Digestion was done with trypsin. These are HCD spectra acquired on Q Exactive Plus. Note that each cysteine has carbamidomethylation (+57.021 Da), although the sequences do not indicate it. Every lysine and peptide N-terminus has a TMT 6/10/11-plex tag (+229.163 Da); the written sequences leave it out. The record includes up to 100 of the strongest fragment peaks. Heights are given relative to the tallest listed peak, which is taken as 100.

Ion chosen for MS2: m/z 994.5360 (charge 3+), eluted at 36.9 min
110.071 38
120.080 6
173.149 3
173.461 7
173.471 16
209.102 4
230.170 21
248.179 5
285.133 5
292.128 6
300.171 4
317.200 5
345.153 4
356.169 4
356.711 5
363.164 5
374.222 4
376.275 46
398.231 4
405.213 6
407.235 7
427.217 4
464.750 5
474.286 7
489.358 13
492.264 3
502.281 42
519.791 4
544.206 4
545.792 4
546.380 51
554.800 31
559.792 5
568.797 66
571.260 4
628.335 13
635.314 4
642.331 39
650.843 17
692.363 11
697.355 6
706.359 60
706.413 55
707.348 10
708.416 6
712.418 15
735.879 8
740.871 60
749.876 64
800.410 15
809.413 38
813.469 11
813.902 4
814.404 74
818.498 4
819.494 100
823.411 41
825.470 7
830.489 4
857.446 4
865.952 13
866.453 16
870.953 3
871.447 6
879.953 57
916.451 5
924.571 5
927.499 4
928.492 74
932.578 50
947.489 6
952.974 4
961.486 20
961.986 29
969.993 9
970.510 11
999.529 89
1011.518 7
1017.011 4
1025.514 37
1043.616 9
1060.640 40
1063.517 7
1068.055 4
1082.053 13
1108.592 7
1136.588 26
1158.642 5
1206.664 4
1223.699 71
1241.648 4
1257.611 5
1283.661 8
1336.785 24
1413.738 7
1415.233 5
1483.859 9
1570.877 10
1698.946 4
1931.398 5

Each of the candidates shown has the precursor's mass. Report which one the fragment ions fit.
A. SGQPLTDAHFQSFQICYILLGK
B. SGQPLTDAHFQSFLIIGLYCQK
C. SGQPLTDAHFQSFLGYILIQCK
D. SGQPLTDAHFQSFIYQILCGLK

Candidate D. b and y ions matched to peaks: 20 for A, 21 for B, 21 for C and 30 for D.

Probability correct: 0.99
Fragment assignments: 376.28: y1; 489.36: y2; 546.38: y3; 706.41: y4; 819.49: y5; 932.58: y6; 1060.64: y7; 1223.70: y8; 1336.79: y9; 1483.86: y10; 1570.88: y11; 1698.95: y12; 317.20: b1; 374.22: b2; 502.28: b3; 712.42: b5; 813.47: b6; 928.49: b7; 999.53: b8; 1136.59: b9; 568.80: b9++; 1283.66: b10; 642.33: b10++; 706.36: b11++; 749.88: b12++; 823.41: b13++; 879.95: b14++; 961.49: b15++; 1025.51: b16++; 1082.05: b17++; 1043.62: y7-NH3; 1206.66: y8-NH3; 559.79: b9-H2O++; 697.36: b11-H2O++; 740.87: b12-H2O++; 814.40: b13-H2O++; 870.95: b14-H2O++; 871.45: b14-NH3++; 952.97: b15-NH3++; 474.29: a3; 1108.59: a9; 209.10: int. AH; 285.13: int. HF; 292.13: int. YQ; 345.15: int. FQS-H2O; 356.17: int. AHF; 363.16: int. FQS; 405.21: int. IYQ; 427.22: int. PLTD; 635.31: int. PLTDAH; 110.07: immonium H; 120.08: immonium F; 230.17: cleaved tag; 961.99: b15++ isotope